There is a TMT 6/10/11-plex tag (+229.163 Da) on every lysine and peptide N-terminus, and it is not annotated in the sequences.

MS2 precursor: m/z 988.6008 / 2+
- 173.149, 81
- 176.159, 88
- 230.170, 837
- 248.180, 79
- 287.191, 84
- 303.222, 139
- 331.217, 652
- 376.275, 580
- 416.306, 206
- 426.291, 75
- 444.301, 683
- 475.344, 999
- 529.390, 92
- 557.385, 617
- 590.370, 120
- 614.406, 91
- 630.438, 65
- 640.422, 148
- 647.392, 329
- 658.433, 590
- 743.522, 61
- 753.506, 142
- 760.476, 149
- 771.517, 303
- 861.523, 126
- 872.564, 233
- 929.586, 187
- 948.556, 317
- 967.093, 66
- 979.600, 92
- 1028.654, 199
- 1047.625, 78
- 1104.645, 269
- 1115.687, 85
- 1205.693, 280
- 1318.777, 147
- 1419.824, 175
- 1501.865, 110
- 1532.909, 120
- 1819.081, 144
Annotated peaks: y1 = 376.275 | y2 = 475.344 | y3 = 590.370 | y4 = 647.392 | y5 = 760.476 | y6 = 861.523 | y7 = 948.556 | y8 = 1047.625 | y9 = 1104.645 | y10 = 1205.693 | y11 = 1318.777 | y12 = 1419.824 | y13 = 1532.909 | b1 = 331.217 | b2 = 444.301 | b3 = 557.385 | b4 = 658.433 | b5 = 771.517 | b6 = 872.564 | b7 = 929.586 | b8 = 1028.654 | b9 = 1115.687 | b13 = 1501.865 | b2-H2O = 426.291 | b4-H2O = 640.422 | b5-H2O = 753.506 | a1 = 303.222 | a2 = 416.306 | a3 = 529.390 | a4 = 630.438 | a5 = 743.522 | precursor-H2O(2+) = 979.600 | intact tag = 230.170
Potential peptides:
- TILTLTGVSTLGDVK 99%
Modified residues: only the fixed ones; Elemental formula: C83[13C]8H160N18[15N]2O27; Calculated monoisotopic mass: 1975.1971 Da; Explained intensity: 94%; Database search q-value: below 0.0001; Measured neutral mass: 1975.187 Da; Residues whose order the peaks leave open: none

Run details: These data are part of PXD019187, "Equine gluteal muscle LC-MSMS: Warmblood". The sample was prepared from Equus caballus. The study asks which molecular changes drive myofibrillar myopathy (MFM) in Warmblood horses. Gluteus medius biopsies from 5 MFM and 4 control Warmblood horses were profiled by TMT10 quantitative proteomics alongside a separate mRNA-seq dataset. Snap-frozen gluteal muscle in RIPA buffer; FASP trypsin digest; C18 desalting; TMT10 labelling, pooled; OFFGEL fractionation into 12 fractions; EASY-nLC 1200 C18 nano-LC; Q Exactive HF-X, top 20 HCD. The peptides come from proteins digested with trypsin.